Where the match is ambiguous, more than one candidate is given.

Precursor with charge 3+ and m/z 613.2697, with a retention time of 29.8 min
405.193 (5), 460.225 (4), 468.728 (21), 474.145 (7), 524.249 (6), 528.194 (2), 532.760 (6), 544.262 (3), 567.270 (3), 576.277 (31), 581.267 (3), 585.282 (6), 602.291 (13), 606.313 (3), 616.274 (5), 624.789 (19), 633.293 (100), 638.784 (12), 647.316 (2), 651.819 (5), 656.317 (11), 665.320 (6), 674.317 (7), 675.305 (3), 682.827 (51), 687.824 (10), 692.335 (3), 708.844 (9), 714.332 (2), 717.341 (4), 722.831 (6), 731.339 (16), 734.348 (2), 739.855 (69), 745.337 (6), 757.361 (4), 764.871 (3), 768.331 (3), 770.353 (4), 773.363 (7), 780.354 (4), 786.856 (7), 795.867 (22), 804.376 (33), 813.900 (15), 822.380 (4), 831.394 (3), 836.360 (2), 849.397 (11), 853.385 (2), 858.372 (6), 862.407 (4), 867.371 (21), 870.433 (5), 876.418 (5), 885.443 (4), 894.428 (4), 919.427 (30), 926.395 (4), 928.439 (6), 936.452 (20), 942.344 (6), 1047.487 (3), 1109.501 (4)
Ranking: no peptide assigned

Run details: Species of origin: Arabidopsis thaliana. Experimental condition: strain: Col-0; time: 2.5 weeks growth; medium: soil, 16 hour photoperiod. Proteolytic enzyme: trypsin. Acquired on Q Exactive.